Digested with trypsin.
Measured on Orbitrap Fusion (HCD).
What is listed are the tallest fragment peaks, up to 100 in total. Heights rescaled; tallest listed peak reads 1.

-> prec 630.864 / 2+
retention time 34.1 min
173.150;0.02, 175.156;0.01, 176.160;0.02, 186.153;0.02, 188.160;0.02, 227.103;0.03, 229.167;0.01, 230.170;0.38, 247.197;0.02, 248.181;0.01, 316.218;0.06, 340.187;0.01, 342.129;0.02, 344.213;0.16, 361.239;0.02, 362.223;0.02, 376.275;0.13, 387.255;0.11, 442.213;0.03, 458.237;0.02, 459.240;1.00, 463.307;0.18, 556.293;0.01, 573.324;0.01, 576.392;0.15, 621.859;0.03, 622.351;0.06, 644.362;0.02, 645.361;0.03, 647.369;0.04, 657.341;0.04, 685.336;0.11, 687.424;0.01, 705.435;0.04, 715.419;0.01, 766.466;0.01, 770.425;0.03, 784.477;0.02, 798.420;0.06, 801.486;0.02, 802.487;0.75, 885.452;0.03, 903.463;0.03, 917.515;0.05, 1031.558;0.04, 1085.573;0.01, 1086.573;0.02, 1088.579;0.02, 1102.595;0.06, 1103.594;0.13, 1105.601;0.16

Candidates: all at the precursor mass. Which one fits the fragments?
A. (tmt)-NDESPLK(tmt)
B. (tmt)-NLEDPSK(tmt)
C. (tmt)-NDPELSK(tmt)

C, namely (tmt)-NDPELSK(tmt).

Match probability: 99%
Peak assignments: b2 at 459.24, y5 at 802.49, cleaved tag at 230.17, y2 at 463.31, b1 at 344.21, y3 at 576.39, y1 at 376.28, b4 at 685.34, b5 at 798.42, p-NH3²⁺ at 622.35, a1 at 316.22, y6 at 917.52, y4 at 705.44, a4 at 657.34, a5 at 770.43, b6 at 885.45, p-H2O²⁺ at 621.86, b2-NH3 at 442.21, internal PE at 227.10, y5-H2O at 784.48, internal DPE at 342.13, b3 at 556.29, internal PEL at 340.19, y4-H2O at 687.42